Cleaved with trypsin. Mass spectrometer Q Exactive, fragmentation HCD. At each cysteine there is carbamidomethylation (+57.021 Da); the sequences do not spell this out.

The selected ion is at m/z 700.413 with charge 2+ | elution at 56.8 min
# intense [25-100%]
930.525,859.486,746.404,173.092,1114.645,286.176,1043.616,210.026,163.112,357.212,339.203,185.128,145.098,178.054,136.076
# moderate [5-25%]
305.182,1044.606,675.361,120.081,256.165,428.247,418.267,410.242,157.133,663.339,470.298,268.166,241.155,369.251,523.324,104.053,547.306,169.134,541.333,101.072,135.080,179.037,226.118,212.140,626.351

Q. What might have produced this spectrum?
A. TAIALAIAQELGTK, 0.99

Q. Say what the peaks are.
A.
- Imm-Q, 101.07
- a2, 145.10
- int. AI-CO, 157.13
- b2, 173.09
- int. AI, 185.13
- int. AIA, 256.17
- b3-H2O, 268.17
- b3, 286.18
- y3, 305.18
- b4-H2O, 339.20
- b4, 357.21
- int. AIAL, 369.25
- y4, 418.27
- b5, 470.30
- b6-H2O, 523.32
- b6, 541.33
- y5, 547.31
- y6, 675.36
- y7, 746.40
- y8, 859.49
- y9, 930.53
- y10, 1043.62
- y11, 1114.65

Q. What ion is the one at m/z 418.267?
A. That peak, m/z 418.267, is y4: the last 4 residues (LGTK), charge 1+.

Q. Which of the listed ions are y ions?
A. y3, y4, y5, y6, y7, y8, y9, y10 and y11.

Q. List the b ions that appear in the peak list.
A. b2, b3, b4, b5 and b6.